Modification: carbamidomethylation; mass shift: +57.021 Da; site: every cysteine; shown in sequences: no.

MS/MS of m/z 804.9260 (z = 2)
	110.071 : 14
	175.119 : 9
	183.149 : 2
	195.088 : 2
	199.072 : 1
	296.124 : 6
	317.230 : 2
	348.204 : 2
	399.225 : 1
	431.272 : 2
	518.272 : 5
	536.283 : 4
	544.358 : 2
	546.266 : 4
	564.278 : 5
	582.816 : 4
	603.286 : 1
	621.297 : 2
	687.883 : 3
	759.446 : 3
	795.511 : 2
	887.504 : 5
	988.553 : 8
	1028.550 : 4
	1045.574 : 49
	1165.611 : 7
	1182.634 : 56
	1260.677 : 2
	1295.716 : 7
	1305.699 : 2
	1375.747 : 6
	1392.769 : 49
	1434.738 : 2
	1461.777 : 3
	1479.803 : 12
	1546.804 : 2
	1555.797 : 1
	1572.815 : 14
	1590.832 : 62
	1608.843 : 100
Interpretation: ESPLHGTQNTINK(+14.02)R
Assignment confidence: strong
Calculated mass: 1607.8380 Da | Precursor mass error: -0.3 ppm | Explained intensity: 79% | Backbone bonds with an ion: 12 of 13 | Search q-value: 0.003 | From protein: Avidin (AVD, P02701) | Protein's organism: Gallus gallus | Residues whose order the peaks leave open: N9-T10
Identified fragments: 175.119: y1 | 317.230: y2 | 431.272: y3 | 544.358: y4 | 759.446: y6 | 887.504: y7 | 988.553: y8 | 1045.574: y9 | 1182.634: y10 | 1295.716: y11 | 1392.769: y12 | 1479.803: y13 | 564.278: b5 | 621.297: b6 | 1434.738: b13 | 1028.550: y9-17 | 1165.611: y10-17 | 582.816: y10-18^2 | 1375.747: y12-17 | 687.883: y12-18^2 | 199.072: b2-18 | 296.124: b3-18 | 546.266: b5-18 | 603.286: b6-18 | 536.283: a5 | 1608.843: prec | 195.088: internal HG | 348.204: internal PLH | 110.071: imm(H)

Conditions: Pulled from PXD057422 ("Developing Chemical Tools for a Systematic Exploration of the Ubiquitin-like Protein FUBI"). Organism: Homo sapiens. Recorded for this sample: strain: HEK293T; material: cell lysate pulldown; extract: neutravidin affinity pulldown. Proteins were proteolysed with trypsin. Instrument = Orbitrap Exploris 480. Where isotope peaks gave a fragment's charge, it was converted to its singly charged m/z.